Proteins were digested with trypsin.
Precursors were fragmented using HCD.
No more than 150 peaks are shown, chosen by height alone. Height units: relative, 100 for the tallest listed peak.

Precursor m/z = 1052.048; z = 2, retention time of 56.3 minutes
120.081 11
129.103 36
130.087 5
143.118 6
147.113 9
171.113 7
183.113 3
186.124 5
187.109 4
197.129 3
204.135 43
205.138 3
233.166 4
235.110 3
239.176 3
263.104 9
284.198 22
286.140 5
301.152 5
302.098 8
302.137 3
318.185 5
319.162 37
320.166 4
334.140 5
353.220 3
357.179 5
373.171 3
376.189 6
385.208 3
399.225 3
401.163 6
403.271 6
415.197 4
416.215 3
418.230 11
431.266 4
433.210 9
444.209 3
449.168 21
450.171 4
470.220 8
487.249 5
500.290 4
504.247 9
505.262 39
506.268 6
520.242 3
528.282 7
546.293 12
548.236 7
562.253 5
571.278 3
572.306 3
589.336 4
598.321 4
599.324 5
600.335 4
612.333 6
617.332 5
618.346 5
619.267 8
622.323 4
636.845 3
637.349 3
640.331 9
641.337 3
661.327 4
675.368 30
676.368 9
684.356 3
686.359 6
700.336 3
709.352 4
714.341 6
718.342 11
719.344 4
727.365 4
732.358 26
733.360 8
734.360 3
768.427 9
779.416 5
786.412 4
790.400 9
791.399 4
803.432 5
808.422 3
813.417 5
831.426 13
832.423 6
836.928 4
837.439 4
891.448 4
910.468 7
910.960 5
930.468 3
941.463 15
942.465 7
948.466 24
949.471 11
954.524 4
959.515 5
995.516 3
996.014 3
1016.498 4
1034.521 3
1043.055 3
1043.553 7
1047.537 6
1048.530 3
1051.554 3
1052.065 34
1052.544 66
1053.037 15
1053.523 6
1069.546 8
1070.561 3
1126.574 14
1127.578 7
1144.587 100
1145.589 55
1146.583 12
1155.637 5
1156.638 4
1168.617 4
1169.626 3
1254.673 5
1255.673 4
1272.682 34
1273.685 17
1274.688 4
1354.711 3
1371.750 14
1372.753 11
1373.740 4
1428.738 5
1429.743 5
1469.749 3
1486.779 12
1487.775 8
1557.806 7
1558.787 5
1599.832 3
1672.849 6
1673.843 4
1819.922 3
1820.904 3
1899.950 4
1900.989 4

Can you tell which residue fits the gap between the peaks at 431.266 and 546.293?
It works out to 115.027, which fits aspartate (D) (residue mass 115.027).

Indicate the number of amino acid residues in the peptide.
It has 21 residues.

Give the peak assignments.
y1 147.113, y2 204.135, y3 319.162, y4 418.230, y5 505.262, y6 618.346, y7 675.368, y8 790.400, y9 891.448, y10 948.466, y11 1047.537, y12 1144.587, y13 1272.682, y13++ 636.845, y14 1371.750, y15 1486.779, y16 1557.806, y16++ 779.416, y17 1672.849, y17++ 836.928, y18 1819.922, y18++ 910.468, y20++ 995.516, b2 171.113, b3 284.198, b4 431.266, b5 546.293, b6 617.332, b7 732.358, b8 831.426, b9 959.515, b11 1155.637, b14 1428.738, y1-H2O 129.103, y1-NH3 130.087, y2-H2O 186.124, y2-NH3 187.109, y3-H2O 301.152, y3-NH3 302.137, y5-H2O 487.249, y6-H2O 600.335, y12-H2O 1126.574, y13-H2O 1254.673, y14-NH3 1354.711, y15-NH3 1469.749, b5-H2O 528.282, b6-H2O 599.324, b7-H2O 714.341, b8-H2O 813.417, b12-NH3++ 598.321, a2 143.118, a4 403.271, a6 589.336, a8 803.432, p-H2O++ 1043.055, p-NH3++ 1043.553, internal PV 197.129, internal FD-CO 235.110, internal FD 263.104, internal ADV 286.140, internal DAD 302.098, internal GIF 318.185, internal FDA 334.140, internal VGTD 373.171, internal IFD 376.189, internal GIFD 433.210, internal FDAD 449.168, immonium F 120.081, y2 iso1 205.138, y3 iso1 320.166, internal FDAD iso1 450.171, y5 iso1 506.268, y13++ iso1 637.349, y7 iso1 676.368, b7 iso1 733.360, b7 iso2 734.360, y8 iso1 791.399, b8 iso1 832.423, y10 iso1 949.471, y20++ iso1 996.014, y12-H2O iso1 1127.578, y12 iso1 1145.589, y12 iso2 1146.583, b11 iso1 1156.638, y13-H2O iso1 1255.673, y13 iso1 1273.685, y13 iso2 1274.688, y14 iso1 1372.753, b14 iso1 1429.743, y15 iso1 1487.775, y17 iso1 1673.843

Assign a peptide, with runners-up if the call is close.
LGIFDADVKPVGTDGISVDGK
Estimated probability: 0.99

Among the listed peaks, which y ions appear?
y1, y2, y3, y4, y5, y6, y7, y8, y9, y10, y11, y12, y13, y14, y15, y16, y17, y18 and y20.

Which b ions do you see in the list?
b2, b3, b4, b5, b6, b7, b8, b9, b11 and b14.